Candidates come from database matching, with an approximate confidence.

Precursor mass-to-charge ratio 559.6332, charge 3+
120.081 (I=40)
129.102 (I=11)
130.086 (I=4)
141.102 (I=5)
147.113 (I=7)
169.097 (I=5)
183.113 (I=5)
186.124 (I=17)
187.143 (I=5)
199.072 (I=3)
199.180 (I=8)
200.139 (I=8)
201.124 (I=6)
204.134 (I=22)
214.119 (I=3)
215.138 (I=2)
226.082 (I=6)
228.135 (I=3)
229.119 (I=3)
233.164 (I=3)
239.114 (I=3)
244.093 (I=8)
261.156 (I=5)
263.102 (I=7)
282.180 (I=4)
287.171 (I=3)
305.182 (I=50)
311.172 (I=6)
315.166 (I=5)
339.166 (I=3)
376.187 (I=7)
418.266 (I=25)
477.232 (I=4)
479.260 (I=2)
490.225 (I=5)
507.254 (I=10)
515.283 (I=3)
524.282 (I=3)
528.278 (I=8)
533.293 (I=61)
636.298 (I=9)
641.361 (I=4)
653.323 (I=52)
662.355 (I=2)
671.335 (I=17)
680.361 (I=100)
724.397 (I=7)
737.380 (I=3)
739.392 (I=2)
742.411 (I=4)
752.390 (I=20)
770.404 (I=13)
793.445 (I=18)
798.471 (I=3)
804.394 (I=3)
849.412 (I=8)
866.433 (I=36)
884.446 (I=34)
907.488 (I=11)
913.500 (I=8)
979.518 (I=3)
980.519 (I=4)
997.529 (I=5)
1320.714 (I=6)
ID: ENIK[Carbamidomethyl]EVNIFDITGK (0.55); or ENIKE[Carbamidomethyl]VNIFDITGK (0.15); or anything else (0.30)
The site of the modification is ambiguous.
Labelled peaks, taking the likeliest candidate: 147.113 is y1, 204.134 is y2, 305.182 is y3, 418.266 is y4, 533.293 is y5, 680.361 is y6, 793.445 is y7, 907.488 is y8, 1320.714 is y11, 244.093 is b2, 671.335 is b5, 770.404 is b6, 884.446 is b7, 997.529 is b8, 737.380 is b12(2+), 129.102 is y1-H2O, 130.086 is y1-NH3, 186.124 is y2-H2O, 287.171 is y3-H2O, 201.124 is y4-NH3(2+), 515.283 is y5-H2O, 662.355 is y6-H2O, 226.082 is b2-H2O, 339.166 is b3-H2O, 524.282 is b4-H2O, 653.323 is b5-H2O, 752.390 is b6-H2O, 866.433 is b7-H2O, 979.518 is b8-H2O, 742.411 is a6, 187.143 is internal IT-CO, 200.139 is internal NI-CO, 214.119 is internal VN, 215.138 is internal IT, 228.135 is internal NI, 229.119 is internal EV, 263.102 is internal FD, 315.166 is internal K[Carbamidomethyl]E, 376.187 is internal IFD, 477.232 is internal FDIT, 490.225 is internal NIFD, 528.278 is internal K[Carbamidomethyl]EVN, 120.081 is Imm-F

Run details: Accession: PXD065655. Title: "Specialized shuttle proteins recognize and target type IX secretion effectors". The biological material was derived from Flavobacterium johnsoniae. Recorded for this sample: strain: CJ1827 (streptomycin-resistant derivative of ATCC 17061); material: cell lysate; medium: Casitone Yeast Extract (CYE); extract: anti-GFP co-immunoprecipitation after DSSO cross-linking. The protein sample was treated with trypsin for digestion. Instrument of acquisition: Q Exactive Plus. Fragment peaks have been charge-reduced to 1+ wherever their charge could be determined.